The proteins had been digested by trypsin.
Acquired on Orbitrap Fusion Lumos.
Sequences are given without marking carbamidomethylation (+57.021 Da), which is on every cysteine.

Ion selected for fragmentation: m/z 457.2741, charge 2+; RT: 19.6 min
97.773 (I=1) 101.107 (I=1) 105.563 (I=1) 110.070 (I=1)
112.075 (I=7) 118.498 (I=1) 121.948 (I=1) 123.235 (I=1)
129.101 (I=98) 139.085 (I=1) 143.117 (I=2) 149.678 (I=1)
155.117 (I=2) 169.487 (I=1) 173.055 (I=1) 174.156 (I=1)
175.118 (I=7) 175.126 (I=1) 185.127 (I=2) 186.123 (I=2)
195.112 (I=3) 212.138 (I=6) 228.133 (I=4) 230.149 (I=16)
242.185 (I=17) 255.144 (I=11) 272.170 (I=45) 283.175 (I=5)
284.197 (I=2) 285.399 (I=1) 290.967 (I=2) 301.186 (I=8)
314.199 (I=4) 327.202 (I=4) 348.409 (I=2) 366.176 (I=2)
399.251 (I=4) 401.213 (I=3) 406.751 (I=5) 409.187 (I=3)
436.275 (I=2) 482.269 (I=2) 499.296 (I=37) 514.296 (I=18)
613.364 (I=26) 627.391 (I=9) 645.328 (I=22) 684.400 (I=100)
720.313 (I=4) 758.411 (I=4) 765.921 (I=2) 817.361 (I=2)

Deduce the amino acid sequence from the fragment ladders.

Precursor neutral mass is 912.534 Da (m/z 457.2741, charge state 2+).

The y series goes from the C-terminus, and its starting value is water plus a proton (19.018):
y1 175.118: +156.100 = R
y2 272.170: +97.052 = P
y3 401.213: +129.043 = E
y4 514.296: +113.083 = L/I
y5 613.364: +99.068 = V
y6 684.400: +71.036 = A
Going from the last y ion to the whole peptide (MH+): 229.14 = perhaps K + T (order unknown)

Reading from the N-terminal end, the b series starts at a proton (1.007):
b2 230.149: +229.142 = perhaps K + T (order unknown)
b3 301.186: +71.037 = A

So far the sequence reads <229.142>AVLEPR, with masses in place of the unread parts. Each L may be isoleucine.

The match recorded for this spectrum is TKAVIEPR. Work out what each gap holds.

TK accounts for the 229.142 gap (calc. 229.143).
Calculated mass 912.539 Da; observed 912.534 Da.

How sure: 0.99
Explained peaks: 101.11 = imm K, 175.12 = y1, 212.14 = b2-18, 230.15 = b2, 255.14 = y2-17, 272.17 = y2, 283.18 = b3-18, 284.20 = AVI internal, 301.19 = b3, 401.21 = y3, 406.75 = y7(2+), 514.30 = y4, 613.36 = y5, 684.40 = y6